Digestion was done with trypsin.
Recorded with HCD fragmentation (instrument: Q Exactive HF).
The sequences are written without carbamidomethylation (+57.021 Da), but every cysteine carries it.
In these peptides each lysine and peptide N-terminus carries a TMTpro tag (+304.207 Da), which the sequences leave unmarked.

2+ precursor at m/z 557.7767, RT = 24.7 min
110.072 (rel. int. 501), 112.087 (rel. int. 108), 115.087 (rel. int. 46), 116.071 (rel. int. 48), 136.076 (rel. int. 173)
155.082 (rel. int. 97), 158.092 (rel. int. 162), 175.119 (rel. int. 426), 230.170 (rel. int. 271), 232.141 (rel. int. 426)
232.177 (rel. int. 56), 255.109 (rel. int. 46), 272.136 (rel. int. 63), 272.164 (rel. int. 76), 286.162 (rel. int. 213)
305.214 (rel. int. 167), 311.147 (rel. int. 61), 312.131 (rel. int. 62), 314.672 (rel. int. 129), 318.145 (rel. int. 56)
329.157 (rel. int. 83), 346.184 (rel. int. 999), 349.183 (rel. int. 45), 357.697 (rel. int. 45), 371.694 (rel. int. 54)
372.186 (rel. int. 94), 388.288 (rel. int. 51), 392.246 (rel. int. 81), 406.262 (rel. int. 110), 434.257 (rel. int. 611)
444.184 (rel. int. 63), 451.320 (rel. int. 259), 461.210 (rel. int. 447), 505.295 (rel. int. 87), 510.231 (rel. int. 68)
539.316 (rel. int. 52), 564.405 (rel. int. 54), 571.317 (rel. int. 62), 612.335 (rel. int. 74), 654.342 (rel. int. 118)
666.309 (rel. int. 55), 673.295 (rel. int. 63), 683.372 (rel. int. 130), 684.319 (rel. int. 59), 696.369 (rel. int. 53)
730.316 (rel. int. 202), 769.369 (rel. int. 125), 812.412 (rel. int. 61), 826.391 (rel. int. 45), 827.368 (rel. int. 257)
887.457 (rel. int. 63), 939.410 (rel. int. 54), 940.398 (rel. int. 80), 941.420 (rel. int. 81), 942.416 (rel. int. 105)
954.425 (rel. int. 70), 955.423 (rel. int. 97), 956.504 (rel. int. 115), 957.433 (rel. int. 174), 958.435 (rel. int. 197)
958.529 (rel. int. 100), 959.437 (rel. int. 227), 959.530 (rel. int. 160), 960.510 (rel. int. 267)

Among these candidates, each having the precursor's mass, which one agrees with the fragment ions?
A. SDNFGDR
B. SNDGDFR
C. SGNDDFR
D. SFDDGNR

D

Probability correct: 99%
Identified fragments: 346.184 (y3) | 461.210 (y4) | 175.119 (y1) | 305.214 (whole tag) | 158.092 (y1-NH3) | 769.369 (b4) | 654.342 (b3) | 112.087 (R-NH3 immonium) | 329.157 (y3-NH3) | 392.246 (b1) | 272.136 (y2-NH3) | 444.184 (y4-NH3) | 539.316 (b2) | 826.391 (b5)